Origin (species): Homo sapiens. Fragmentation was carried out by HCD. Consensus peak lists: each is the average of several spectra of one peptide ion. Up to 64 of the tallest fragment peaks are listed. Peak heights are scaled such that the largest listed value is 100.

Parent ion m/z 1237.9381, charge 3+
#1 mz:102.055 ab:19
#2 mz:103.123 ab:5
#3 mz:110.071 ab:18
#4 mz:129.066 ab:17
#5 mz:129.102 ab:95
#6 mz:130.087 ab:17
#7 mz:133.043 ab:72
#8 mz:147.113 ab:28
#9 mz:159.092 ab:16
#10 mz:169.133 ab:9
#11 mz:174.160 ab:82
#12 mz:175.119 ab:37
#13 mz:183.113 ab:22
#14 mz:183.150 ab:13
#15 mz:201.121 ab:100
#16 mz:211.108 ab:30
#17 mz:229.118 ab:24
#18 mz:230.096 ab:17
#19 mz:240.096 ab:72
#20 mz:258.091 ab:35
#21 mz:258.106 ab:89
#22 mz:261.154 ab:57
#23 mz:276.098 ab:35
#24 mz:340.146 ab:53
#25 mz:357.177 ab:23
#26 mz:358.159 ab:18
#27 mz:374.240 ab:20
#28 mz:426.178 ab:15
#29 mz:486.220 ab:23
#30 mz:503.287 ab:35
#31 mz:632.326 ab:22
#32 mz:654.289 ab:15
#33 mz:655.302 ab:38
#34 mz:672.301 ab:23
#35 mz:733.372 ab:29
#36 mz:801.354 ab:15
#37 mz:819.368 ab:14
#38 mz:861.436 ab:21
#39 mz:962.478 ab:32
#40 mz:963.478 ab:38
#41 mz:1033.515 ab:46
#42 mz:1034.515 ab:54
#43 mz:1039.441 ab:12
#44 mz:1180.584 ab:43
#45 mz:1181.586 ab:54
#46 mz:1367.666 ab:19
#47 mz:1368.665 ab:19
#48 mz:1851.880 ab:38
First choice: ETRNQYEALVETNRREVEQWFATQTEELNK
Conf.: probable
PTMs: none; Chemical formula: C159H247N47O56; Calculated mass: 3710.7925 Da; Matched intensity: 48%; From protein: Keratin, type I cuticular Ha3-II (KRT33B, Q14525); Location: 227-256; Species: Homo sapiens; Order taken from the database: E1-R15, E16-W20
Identified fragments: {"129.102": "y1-18", "261.154": "y2", "1034.515": "y9+i", "1181.586": "y10+i", "340.146": "int EVE-18", "1033.515": "y9", "1180.584": "y10", "1851.880": "y15", "963.478": "y8+i", "503.287": "y4", "962.478": "y8", "733.372": "y6", "147.113": "y1", "357.177": "int VEQ", "486.220": "int EVEQ", "632.326": "y5", "861.436": "y7", "374.240": "y3", "102.055": "a1", "358.159": "int EVE", "130.087": "y1-17", "159.092": "imm. W"}